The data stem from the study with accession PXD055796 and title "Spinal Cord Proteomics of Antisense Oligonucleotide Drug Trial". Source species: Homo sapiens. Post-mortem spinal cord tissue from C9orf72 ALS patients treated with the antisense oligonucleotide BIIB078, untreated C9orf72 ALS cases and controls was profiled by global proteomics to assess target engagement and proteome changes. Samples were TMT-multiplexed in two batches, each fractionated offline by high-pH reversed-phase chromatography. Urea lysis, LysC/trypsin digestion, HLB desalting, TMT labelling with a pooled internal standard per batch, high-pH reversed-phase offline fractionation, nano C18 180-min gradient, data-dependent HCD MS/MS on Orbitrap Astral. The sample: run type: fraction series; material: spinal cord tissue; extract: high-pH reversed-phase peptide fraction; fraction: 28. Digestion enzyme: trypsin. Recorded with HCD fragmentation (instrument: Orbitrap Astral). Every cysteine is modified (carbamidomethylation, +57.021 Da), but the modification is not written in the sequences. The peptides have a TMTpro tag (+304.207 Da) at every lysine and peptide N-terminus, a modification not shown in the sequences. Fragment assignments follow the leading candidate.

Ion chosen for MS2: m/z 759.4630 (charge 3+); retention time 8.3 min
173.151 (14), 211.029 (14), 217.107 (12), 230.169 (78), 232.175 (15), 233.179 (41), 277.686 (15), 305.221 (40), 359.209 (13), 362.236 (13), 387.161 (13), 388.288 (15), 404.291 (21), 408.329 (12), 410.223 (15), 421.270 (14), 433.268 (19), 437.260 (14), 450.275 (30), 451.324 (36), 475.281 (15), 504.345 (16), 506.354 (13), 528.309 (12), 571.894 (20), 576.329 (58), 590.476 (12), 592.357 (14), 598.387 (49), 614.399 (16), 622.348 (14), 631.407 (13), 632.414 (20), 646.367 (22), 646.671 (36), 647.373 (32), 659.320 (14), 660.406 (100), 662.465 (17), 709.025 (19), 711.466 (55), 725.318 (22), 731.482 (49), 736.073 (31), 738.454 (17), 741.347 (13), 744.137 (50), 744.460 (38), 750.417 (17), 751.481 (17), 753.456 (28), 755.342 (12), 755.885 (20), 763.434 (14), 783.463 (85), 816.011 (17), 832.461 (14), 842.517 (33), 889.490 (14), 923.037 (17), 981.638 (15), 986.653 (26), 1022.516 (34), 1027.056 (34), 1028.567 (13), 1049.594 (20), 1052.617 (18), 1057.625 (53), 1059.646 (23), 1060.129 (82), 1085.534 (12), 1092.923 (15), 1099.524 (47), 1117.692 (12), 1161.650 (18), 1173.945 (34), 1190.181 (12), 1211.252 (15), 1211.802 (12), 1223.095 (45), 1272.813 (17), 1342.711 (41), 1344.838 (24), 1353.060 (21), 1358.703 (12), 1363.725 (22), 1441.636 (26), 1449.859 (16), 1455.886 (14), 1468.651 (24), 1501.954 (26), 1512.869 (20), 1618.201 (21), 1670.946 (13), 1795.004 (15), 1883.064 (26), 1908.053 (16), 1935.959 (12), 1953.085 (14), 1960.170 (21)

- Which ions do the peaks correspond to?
  m/z 451.32: y1
m/z 598.39: y2
m/z 711.47: y3
m/z 1501.95: y8
m/z 751.48: y8++
m/z 362.24: b1
m/z 576.33: b3
m/z 647.37: b4
m/z 832.46: b6
m/z 783.46: b10++
m/z 842.52: y10-NH3++
m/z 1028.57: b8-H2O
m/z 753.46: parent-H2O+++

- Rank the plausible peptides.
  - GVDAQGTLSKIFK [99%]

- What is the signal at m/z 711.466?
  Identity of m/z 711.466: y3 - the last 3 residues (IFK), charge 1+.

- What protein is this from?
  Myelin basic protein (MBP, P02686), residues 277 to 289.